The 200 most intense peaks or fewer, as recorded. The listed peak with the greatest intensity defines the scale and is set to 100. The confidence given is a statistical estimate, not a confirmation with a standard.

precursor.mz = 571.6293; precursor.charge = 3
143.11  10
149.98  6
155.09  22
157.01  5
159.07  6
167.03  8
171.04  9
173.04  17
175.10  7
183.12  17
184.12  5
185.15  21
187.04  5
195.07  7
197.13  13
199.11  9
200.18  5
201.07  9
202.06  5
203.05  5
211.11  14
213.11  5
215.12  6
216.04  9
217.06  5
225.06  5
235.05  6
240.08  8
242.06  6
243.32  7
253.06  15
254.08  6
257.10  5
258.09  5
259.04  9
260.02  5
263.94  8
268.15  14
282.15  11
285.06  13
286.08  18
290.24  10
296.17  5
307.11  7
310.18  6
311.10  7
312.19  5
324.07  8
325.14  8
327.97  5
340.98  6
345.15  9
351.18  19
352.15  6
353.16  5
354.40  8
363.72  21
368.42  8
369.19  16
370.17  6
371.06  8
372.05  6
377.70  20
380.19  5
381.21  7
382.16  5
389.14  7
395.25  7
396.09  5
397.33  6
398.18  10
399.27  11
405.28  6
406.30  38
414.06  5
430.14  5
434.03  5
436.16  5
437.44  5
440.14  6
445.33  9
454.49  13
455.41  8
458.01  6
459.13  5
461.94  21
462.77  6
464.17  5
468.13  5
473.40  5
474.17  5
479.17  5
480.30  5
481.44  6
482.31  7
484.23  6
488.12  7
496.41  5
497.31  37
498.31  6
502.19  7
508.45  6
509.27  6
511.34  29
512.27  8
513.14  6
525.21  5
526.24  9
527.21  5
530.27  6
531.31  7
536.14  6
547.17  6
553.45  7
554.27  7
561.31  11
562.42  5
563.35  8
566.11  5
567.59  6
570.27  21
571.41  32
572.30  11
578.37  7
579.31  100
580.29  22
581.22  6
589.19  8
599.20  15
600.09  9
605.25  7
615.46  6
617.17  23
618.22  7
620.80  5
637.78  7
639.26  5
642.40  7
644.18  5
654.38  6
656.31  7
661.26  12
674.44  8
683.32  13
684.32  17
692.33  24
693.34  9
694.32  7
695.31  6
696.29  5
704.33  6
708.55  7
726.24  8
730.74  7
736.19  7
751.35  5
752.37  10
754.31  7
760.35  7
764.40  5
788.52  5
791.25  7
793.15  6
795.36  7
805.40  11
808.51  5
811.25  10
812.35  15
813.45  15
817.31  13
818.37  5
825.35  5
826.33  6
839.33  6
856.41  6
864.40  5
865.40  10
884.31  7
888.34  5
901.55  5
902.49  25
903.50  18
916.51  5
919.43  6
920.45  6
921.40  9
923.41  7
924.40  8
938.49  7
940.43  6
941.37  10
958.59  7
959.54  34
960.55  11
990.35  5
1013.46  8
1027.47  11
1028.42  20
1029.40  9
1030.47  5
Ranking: {"HDGYGSHGPLLPLPSR(+10)": "99%"}
Mods: a heavy SILAC label on R16
Chemical formula: C70[13C]6H115N19[15N]4O22
Mass error: -0.5 ppm
Bond coverage: 9 of 15
Species: Homo sapiens
Fragment annotation: 369.19 is y(3), 482.31 is y(4), 579.31 is y(5), 290.24 is y(5)^2, 692.33 is y(6), 805.40 is y(7), 902.49 is y(8), 959.54 is y(9), 253.06 is b(2), 617.17 is b(6), 754.31 is b(7), 377.70 is b(7)^2, 811.25 is b(8), 406.30 is b(8)^2, 511.34 is b(10)^2, 167.03 is y(1)-H2O, 351.18 is y(3)-H2O, 561.31 is y(5)-H2O, 599.20 is b(6)-H2O, 589.19 is a(6), 185.15 is y(1) or y(3)^2, 562.42 is y(5)-H2O isotope, 580.29 is y(5) isotope, 618.22 is b(6) isotope, 693.34 is y(6) isotope, 903.50 is y(8) isotope, 960.55 is y(9) isotope

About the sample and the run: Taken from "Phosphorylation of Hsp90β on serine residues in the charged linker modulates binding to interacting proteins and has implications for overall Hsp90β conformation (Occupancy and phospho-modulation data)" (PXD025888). Taxonomy: Homo sapiens. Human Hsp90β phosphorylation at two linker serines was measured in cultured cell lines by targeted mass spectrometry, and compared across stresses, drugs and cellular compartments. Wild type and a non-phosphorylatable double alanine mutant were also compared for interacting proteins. Mass spectrometer used: Orbitrap Fusion. Fragments were measured at unit resolution, so match them within 0.5 m/z.